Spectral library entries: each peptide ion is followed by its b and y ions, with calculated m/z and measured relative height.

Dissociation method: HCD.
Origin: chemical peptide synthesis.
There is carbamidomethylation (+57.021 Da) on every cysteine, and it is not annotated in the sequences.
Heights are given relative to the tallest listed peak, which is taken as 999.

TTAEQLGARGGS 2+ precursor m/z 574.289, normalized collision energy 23
106.0499 10 y1
203.1026 370 b2
220.0928 50 y3
274.1397 60 b3
373.2012 40 y8++
376.1939 180 y4
403.1823 220 b4
437.7225 40 y9++
447.2310 130 y5
464.7460 150 b9++
473.2411 280 y10++
493.2567 90 b10++
504.2525 999 y6
521.7675 310 b11++
523.7649 90 y11++
531.2409 190 b5
617.3365 440 y7
644.3250 270 b6
701.3464 40 b7
745.3951 280 y8
772.3835 50 b8
874.4377 180 y9
928.4847 90 b9
945.4749 360 y10

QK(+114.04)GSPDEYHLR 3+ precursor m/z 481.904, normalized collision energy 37
175.1190 460 y1
213.1346 410 y3++
288.2030 599 y2
294.6663 200 y4++
359.1876 40 y5++
371.2037 20 b2
416.7010 70 y6++
425.2619 999 y3
465.2274 679 y7++
508.7434 60 y8++
515.2573 20 b4
537.2542 60 y9++
588.3253 739 y4
717.3679 549 y5
727.3369 30 b6
832.3948 599 y6
929.4476 300 y7
1016.4796 30 y8
1073.5011 60 y9

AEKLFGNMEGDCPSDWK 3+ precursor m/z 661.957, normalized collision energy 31
147.1128 240 y1
201.0870 160 b2
316.6556 120 y5++
329.1819 80 b3
333.1921 579 y2
380.7030 50 b7++
396.6709 110 y6++
442.2660 220 b4
446.2233 30 b8++
448.2191 100 y3
482.6951 20 y8++
535.2511 130 y4
589.3344 210 b5
596.7688 20 b11++
632.3038 999 y5
646.3559 90 b6
760.3988 290 b7
792.3345 390 y6
891.4393 150 b8
907.3615 150 y7
964.3829 869 y8
1020.4819 50 b9
1093.4255 230 y9
1192.5303 50 b11

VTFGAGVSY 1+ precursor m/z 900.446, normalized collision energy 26
182.0812 11 y1
201.1234 44 b2
269.1132 241 y2
348.1918 22 b3
368.1816 55 y3
405.2133 121 b4
425.2031 55 y4
476.2504 285 b5
496.2402 110 y5
533.2719 999 b6
553.2617 230 y6
632.3402 801 b7
700.3301 406 y7
719.3723 220 b8
801.3777 44 y8

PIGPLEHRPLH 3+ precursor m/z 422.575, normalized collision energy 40
156.0768 999 y1
211.1441 180 b2
261.6610 10 y4++
268.1656 130 b3
269.1608 80 y2
330.1904 60 y5++
366.2136 200 y3
394.7117 20 y6++
451.2538 30 y7++
499.7802 10 y8++
522.3147 360 y4
528.2909 20 y9++
659.3736 390 y5
788.4162 280 y6
900.5050 30 b8
901.5002 230 y7
998.5530 20 y8
1055.5745 30 y9